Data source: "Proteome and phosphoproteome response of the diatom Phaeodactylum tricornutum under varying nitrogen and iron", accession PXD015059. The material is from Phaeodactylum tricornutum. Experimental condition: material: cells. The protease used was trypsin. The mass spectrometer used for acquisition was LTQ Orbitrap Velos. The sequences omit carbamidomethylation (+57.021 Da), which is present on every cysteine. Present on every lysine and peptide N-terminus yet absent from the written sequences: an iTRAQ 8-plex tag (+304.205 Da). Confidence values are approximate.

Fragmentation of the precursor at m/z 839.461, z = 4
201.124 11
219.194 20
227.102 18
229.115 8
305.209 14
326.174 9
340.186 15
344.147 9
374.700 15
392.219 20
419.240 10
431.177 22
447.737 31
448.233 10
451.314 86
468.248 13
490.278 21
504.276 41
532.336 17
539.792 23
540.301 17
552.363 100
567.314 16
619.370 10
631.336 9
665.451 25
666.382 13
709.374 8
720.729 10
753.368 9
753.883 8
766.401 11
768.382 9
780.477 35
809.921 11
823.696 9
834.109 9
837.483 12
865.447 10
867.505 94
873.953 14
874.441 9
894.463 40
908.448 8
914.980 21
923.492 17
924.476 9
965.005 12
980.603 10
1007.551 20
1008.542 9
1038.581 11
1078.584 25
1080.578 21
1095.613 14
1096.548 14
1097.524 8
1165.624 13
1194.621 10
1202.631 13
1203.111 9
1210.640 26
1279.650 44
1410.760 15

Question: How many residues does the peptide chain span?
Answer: The peptide has 25 residues.

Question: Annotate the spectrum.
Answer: [(451.314, "y1+ +K"), (552.363, "y2+ +T"), (665.451, "y3+ +L"), (780.477, "y4+ +D"), (867.505, "y5+ +S"), (980.603, "y6+ +I"), (1095.613, "y7+ +D"), (1210.640, "y8+ +D"), (1410.760, "y10+ +SL"), (1038.581, "y16++"), (532.336, "b2+ +NI"), (619.370, "b3+ +S"), (766.401, "b4+ +M[Oxidation]"), (894.463, "b5+ +Q"), (1007.551, "b6+ +I"), (1078.584, "b7+ +A"), (1165.624, "b8+ +S"), (1279.650, "b9+ +N"), (539.792, "y7-NH3++"), (201.124, "int. IS"), (227.102, "int. PE"), (340.186, "int. PEI"), (344.147, "int. LDD"), (431.177, "int. SLDD"), (567.314, "int. PEIQV"), (666.382, "int. PEIQVV"), (305.209, "cleaved tag")]

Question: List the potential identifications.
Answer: NISM[Oxidation]QIASNPEIQVVSLDDISDLTK
Probability correct: 90%

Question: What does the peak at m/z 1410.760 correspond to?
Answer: The ion at m/z 1410.760 is y10+, corresponding to the last 10 residues (SLDDISDLTK), charge 1+.

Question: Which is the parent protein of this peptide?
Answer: Elongation factor Ts, chloroplastic (tsf, Q9TK50), residues 98 to 122.

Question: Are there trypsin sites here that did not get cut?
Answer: Zero.

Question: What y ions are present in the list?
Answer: y1, y2, y3, y4, y5, y6, y7, y8, y10 and y16.